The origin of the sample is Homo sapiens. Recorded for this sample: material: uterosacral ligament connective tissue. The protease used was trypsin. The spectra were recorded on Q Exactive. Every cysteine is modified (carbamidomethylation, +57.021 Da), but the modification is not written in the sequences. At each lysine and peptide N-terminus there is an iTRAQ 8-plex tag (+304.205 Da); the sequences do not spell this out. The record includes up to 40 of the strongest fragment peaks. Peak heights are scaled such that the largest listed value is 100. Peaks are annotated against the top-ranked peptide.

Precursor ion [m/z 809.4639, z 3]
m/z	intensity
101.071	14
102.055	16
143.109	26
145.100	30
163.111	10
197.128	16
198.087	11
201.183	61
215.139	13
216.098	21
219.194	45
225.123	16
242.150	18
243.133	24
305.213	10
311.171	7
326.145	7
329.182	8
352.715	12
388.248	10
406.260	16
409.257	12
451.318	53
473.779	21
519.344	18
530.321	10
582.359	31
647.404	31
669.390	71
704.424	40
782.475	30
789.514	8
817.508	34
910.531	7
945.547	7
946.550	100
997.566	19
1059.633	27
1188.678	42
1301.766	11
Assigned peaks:
- Q immonium, 101.071
- E immonium, 102.055
- internal QS-H2O, 198.087
- internal LE-CO, 215.139
- internal QS, 216.098
- internal LE-H2O, 225.123
- internal LQ, 242.150
- internal LE, 243.133
- intact tag, 305.213
- internal LQS-H2O, 311.171
- internal LQS, 329.182
- b1, 406.260
- y1, 451.318
- b2, 519.344
- y2, 582.359
- b3, 647.404
- y3, 669.390
- b4, 704.424
- y4, 782.475
- a5, 789.514
- b5, 817.508
- y5, 910.531
- b6, 946.550
- y6, 997.566
- b7, 1059.633
- b8, 1188.678
- b9, 1301.766
Likeliest peptide: TLQGLEIELQSQLSMK - likely, 75% or TIQGLEIELQSQLSMK - long shot, 25%
I/L variants: identical fragment masses.
Measured neutral mass: 2425.370 Da